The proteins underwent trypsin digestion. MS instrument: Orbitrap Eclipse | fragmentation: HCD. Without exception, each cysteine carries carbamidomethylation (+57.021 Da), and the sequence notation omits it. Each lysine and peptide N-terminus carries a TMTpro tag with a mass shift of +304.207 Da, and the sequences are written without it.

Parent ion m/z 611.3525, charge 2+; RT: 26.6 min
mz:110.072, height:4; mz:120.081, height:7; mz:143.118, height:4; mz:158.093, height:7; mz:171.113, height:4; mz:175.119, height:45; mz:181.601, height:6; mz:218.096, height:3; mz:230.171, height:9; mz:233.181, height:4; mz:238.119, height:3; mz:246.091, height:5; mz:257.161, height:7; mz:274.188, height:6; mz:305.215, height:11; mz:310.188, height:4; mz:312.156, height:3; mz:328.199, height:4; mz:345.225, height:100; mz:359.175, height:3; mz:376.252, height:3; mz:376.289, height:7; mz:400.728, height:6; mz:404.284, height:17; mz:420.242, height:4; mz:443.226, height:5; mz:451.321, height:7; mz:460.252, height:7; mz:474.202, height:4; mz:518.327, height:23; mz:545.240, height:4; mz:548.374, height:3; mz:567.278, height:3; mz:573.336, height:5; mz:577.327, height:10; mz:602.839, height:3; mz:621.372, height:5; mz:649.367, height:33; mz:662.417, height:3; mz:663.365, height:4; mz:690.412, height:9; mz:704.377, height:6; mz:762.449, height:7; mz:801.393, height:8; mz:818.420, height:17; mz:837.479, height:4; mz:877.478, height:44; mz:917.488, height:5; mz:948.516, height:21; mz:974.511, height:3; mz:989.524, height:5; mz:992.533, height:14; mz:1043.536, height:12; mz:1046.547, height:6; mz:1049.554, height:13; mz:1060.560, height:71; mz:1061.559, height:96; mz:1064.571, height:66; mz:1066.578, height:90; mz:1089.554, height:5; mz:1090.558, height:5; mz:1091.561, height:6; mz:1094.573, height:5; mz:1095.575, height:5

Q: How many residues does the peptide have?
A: A total of 8 residues.

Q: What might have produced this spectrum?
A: VNMLDAVR (99%)

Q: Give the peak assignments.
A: 175.119 [y1], 274.188 [y2], 345.225 [y3], 460.252 [y4], 573.336 [y5], 704.377 [y6], 818.420 [y7], 404.284 [b1], 518.327 [b2], 649.367 [b3], 762.449 [b4], 877.478 [b5], 948.516 [b6], 158.093 [y1-NH3], 257.161 [y2-NH3], 328.199 [y3-NH3], 443.226 [y4-NH3], 801.393 [y7-NH3], 376.289 [a1], 621.372 [a3], 602.839 [parent-NH3 2+], 143.118 [internal AV-CO], 171.113 [internal AV], 218.096 [internal NM-CO], 246.091 [internal NM], 359.175 [internal NML], 474.202 [internal NMLD], 305.215 [intact tag]

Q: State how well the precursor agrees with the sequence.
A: The theoretical m/z is 611.3509, which gives an error of +2.7 ppm.

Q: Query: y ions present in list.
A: y1, y2, y3, y4, y5, y6 and y7.